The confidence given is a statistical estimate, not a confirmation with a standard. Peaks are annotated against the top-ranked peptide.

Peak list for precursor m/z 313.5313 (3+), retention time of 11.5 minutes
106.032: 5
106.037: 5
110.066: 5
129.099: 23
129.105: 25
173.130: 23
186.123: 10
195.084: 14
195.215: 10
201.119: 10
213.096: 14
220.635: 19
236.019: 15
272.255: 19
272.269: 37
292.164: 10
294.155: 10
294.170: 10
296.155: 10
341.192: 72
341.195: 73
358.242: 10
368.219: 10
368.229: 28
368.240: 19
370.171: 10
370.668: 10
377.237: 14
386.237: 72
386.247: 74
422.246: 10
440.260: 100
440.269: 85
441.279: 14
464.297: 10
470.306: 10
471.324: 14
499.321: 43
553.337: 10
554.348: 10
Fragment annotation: 341.192: y3 +GHK | 440.260: y4 +V | 220.635: y4^2+ | 553.337: y5 +I | 377.237: y7^2+ +TV | 441.279: y8^2+ +K | 186.123: b2 +GK | 386.237: b4 +TV | 499.321: b5 +I | 129.099: y1-H2O | 422.246: y4-H2O | 368.229: b4-H2O | 358.242: a4 | 471.324: a5 | 294.155: int(VGH)
Candidate: GKTVIVGHK (confidence 0.99)
Modifications: none
Precursor mass error: +1.2 ppm
Explained intensity: 46%
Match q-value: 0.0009

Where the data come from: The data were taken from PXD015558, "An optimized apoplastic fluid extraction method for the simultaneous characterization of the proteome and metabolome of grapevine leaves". The origin of the sample is Vitis vinifera. Sample details: material: leaf apoplastic fluid; extract: apoplastic proteins, methanol/ammonium acetate precipitated, in-gel trypsin digest. Proteins were cut into peptides with trypsin. Run on TripleTOF 6600.